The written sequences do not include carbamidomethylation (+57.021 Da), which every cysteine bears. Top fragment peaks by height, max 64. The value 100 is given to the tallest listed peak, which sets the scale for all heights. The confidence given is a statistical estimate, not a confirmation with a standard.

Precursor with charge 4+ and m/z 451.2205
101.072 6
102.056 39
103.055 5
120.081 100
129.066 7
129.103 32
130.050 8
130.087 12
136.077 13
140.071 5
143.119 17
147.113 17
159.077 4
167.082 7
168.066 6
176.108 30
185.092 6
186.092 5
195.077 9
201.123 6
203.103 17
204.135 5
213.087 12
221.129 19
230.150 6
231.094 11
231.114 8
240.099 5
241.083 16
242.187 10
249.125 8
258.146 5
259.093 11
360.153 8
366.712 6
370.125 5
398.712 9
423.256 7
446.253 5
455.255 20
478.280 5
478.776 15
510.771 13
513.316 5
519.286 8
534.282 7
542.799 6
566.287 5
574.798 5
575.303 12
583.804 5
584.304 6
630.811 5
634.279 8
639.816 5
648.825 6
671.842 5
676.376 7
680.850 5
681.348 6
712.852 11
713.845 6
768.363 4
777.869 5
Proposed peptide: FTEEEEQLSRKM[Oxidation]MK
Confidence in the match: 50%
Not ruled out: FTEEEEQLSRKMM[Oxidation]K, 45%
Protein match: Cocaine esterase (CES2, O00748); Taxon: Homo sapiens; Measured neutral mass: 1800.853 Da
Peak identities under the best match:
y1 147.113
y6(2+) 398.712
y7(2+) 455.255
y8(2+) 519.286
y9(2+) 583.804
y11(2+) 712.852
b2 249.125
y1-H2O 129.103
y1-NH3 130.087
y6-CH4SO(2+) 366.712
y7-CH4SO(2+) 423.256
y7-H2O(2+) 446.253
y8-NH3(2+) 510.771
y9-H2O(2+) 574.798
y10-NH3(2+) 639.816
y11-CH4SO(2+) 680.850
y12-H2O(2+) 768.363
b2-H2O 231.114
b3-H2O 360.153
a2 221.129
Q immonium 101.072
E immonium 102.056
F immonium 120.081
y9(2+) iso1 584.304
y11-CH4SO(2+) iso1 681.348

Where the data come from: The biological source of the sample is Homo sapiens. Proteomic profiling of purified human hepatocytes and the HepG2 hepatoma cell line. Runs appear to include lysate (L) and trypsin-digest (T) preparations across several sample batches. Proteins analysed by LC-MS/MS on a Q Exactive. The proteins underwent trypsin digestion. Method used for fragmentation: HCD.